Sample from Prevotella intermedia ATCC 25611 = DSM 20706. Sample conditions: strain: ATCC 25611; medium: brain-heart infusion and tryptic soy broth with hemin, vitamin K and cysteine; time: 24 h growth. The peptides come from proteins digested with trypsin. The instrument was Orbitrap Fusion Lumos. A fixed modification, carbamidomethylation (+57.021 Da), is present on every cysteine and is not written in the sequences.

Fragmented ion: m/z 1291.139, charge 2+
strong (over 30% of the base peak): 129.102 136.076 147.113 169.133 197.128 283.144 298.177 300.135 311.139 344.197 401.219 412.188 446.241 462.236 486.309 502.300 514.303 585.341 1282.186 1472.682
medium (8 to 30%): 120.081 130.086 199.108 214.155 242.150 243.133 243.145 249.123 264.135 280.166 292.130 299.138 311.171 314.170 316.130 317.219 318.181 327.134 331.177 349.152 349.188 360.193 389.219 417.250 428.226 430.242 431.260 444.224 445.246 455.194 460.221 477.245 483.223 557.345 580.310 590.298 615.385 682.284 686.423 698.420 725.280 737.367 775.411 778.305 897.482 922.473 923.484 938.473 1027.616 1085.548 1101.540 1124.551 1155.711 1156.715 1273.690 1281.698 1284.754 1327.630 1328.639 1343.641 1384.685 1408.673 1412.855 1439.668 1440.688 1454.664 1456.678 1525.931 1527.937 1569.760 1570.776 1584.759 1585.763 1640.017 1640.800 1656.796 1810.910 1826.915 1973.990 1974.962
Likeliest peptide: YFTPVFGLAIEGNAYFSNKPW(+31.99)K
Estimated confidence: 85%
Formula: C125H173N27O33 | Bonds covered: 12 of 21 | Order taken from the database: Y1-F2, P4-V5, G7-L8, G12-A14, F16-K19, P20-W21
Explained peaks: 147.113 y1, 462.236 y3, 938.473 y7, 1101.540 y8, 1343.641 y11, 1472.682 y12, 1585.763 y13, 1656.796 y14, 1826.915 y16, 1973.990 y17, 1085.548 y19^2+, 311.139 b2, 412.188 b3, 129.102 y1-18, 130.086 y1-17, 444.224 y3-18, 1454.664 y12-18, 590.298 b5-18, 737.367 b6-18, 283.144 a2, 242.150 int(GLA), 280.166 int(TPV-18), 298.177 int(TPV), 314.170 int(AIE), 318.181 int(FGL), 344.197 int(PVF), 349.152 int(NAY), 389.219 int(FGLA), 401.219 int(PVFG), 417.250 int(VFGL), 445.246 int(FTPV), 477.245 int(FSNK), 514.303 int(PVFGL), 585.341 int(PVFGLA), 120.081 imm(F), 136.076 imm(Y)